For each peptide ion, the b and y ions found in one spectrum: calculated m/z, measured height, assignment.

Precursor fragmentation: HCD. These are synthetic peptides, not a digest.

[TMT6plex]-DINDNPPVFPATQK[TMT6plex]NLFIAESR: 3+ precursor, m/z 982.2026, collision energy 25
* 175.119 5 (y1)
* 262.151 32 (y2)
* 345.197 13 (b1)
* 391.194 3 (y3)
* 458.281 12 (b2)
* 462.231 4 (y4)
* 572.324 6 (b3)
* 687.351 86 (b4)
* 717.917 3 (y10^2)
* 722.383 4 (y6)
* 768.441 4 (y11^2)
* 801.394 45 (b5)
* 852.486 25 (y13^2)
* 898.447 5 (b6)
* 926.020 13 (y14^2)
* 949.510 10 (y8)
* 998.549 6 (b14^2)
* 1024.081 5 (y16^2)
* 1055.570 5 (b15^2)
* 1072.607 54 (y17^2)
* 1094.568 10 (b8)
* 1112.112 7 (b16^2)
* 1129.628 100 (y18^2)
* 1185.646 6 (b17^2)
* 1187.142 4 (y19^2)
* 1241.636 14 (b9)
* 1242.189 11 (b18^2)
* 1244.163 13 (y20^2)
* 1300.705 7 (y21^2)
* 1342.228 30 (b20^2)
* 1385.744 8 (b21^2)
* 1703.964 6 (y13)

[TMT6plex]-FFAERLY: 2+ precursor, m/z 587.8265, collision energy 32
* 182.081 18 (y1)
* 295.165 12 (y2)
* 377.239 22 (b1)
* 440.748 100 (b5^2)
* 451.266 28 (y3)
* 497.290 18 (b6^2)
* 524.307 24 (b2)
* 580.309 4 (y4)
* 595.344 45 (b3)
* 651.346 13 (y5)
* 724.387 44 (b4)
* 798.414 47 (y6)

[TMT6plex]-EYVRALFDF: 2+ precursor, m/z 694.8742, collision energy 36
* 166.086 5 (y1)
* 281.113 5 (y2)
* 359.213 8 (b1)
* 389.226 9 (b4^2)
* 424.745 3 (b5^2)
* 428.182 1 (y3)
* 481.287 4 (b6^2)
* 522.276 10 (b2)
* 554.821 9 (b7^2)
* 612.335 62 (b8^2)
* 621.345 100 (b3)
* 768.404 2 (y6)
* 867.472 2 (y7)
* 961.567 2 (b6)
* 1030.536 9 (y8)
* 1108.635 1 (b7)

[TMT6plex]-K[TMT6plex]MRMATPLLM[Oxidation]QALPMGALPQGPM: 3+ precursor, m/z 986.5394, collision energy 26
* 247.111 18 (y2)
* 304.133 16 (y3)
* 432.191 2 (y4)
* 529.244 100 (y5)
* 589.351 3 (b6^2)
* 642.328 7 (y6)
* 750.962 3 (b9^2)
* 824.479 3 (b10^2)
* 888.509 3 (b11^2)
* 924.027 8 (b12^2)
* 980.569 48 (b13^2)
* 998.480 10 (y10)
* 1094.616 5 (b15^2)
* 1123.126 3 (b16^2)
* 1158.645 23 (b17^2)
* 1215.187 74 (b18^2)
* 1327.743 7 (b20^2)
* 1356.254 5 (b21^2)

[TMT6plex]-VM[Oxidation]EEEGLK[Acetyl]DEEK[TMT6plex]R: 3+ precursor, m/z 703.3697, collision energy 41
* 175.119 90 (y1)
* 266.692 92 (y2^2)
* 329.239 85 (b1)
* 331.213 26 (y3^2)
* 395.735 100 (y4^2)
* 453.248 13 (y5^2)
* 476.274 7 (b2)
* 532.377 23 (y2)
* 538.301 10 (y6^2)
* 594.843 5 (y7^2)
* 605.317 6 (b3)
* 623.354 31 (y8^2)
* 661.419 5 (y3)
* 687.875 12 (y9^2)
* 734.359 5 (b4)
* 752.396 7 (y10^2)
* 790.462 17 (y4)
* 816.918 6 (y11^2)
* 863.402 2 (b5)
* 905.489 10 (y5)
* 920.423 8 (b6)
* 1075.594 7 (y6)
* 1188.679 2 (y7)
* 1245.700 8 (y8)
* 1374.743 2 (y9)

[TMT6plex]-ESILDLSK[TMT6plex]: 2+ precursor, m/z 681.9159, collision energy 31
* 359.213 36 (b1)
* 376.276 15 (y1)
* 446.245 20 (b2)
* 463.308 24 (y2)
* 559.329 31 (b3)
* 576.392 91 (y3)
* 672.413 29 (b4)
* 691.419 35 (y4)
* 787.440 100 (b5)
* 804.503 33 (y5)
* 900.524 16 (b6)
* 917.587 11 (y6)
* 987.556 11 (b7)
* 1004.619 35 (y7)

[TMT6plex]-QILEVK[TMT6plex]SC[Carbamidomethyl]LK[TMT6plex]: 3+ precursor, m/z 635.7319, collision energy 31
* 358.229 60 (b1)
* 376.276 20 (y1)
* 471.313 40 (b2)
* 547.344 20 (y5^2)
* 585.387 40 (b6^2)
* 596.878 80 (y6^2)
* 661.399 40 (y7^2)
* 713.440 40 (b4)
* 717.941 60 (y8^2)
* 736.422 40 (y4)
* 765.460 20 (b9^2)
* 774.483 100 (y9^2)

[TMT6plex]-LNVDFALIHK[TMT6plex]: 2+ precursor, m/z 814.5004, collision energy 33
* 343.254 44 (b1)
* 376.276 97 (y1)
* 457.297 40 (b2)
* 513.335 100 (y2)
* 556.366 15 (b3)
* 626.419 39 (y3)
* 671.393 79 (b4)
* 739.503 22 (y4)
* 810.540 14 (y5)
* 818.461 24 (b5)
* 889.498 56 (b6)
* 957.608 47 (y6)
* 1002.582 67 (b7)
* 1072.635 27 (y7)
* 1115.666 48 (b8)
* 1171.704 6 (y8)
* 1252.725 5 (b9)
* 1285.747 21 (y9)

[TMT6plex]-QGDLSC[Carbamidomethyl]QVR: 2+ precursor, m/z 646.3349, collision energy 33
* 175.119 46 (y1)
* 274.187 4 (y2)
* 358.229 32 (b1)
* 402.246 4 (y3)
* 415.250 6 (b2)
* 530.277 100 (b3)
* 562.277 4 (y4)
* 643.361 20 (b4)
* 649.309 10 (y5)
* 730.393 25 (b5)
* 762.393 83 (y6)
* 877.420 3 (y7)
* 890.424 12 (b6)
* 934.441 28 (y8)
* 1018.482 21 (b7)
* 1117.551 14 (b8)

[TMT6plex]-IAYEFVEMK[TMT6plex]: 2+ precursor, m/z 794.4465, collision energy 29
* 343.254 100 (b1)
* 376.276 43 (y1)
* 414.291 69 (b2)
* 507.316 56 (y2)
* 577.355 34 (b3)
* 636.359 41 (y3)
* 706.397 53 (b4)
* 735.427 23 (y4)
* 853.466 30 (b5)
* 882.496 37 (y5)
* 952.534 17 (b6)
* 1011.538 20 (y6)
* 1081.577 27 (b7)
* 1174.602 23 (y7)
* 1212.617 9 (b8)
* 1245.639 45 (y8)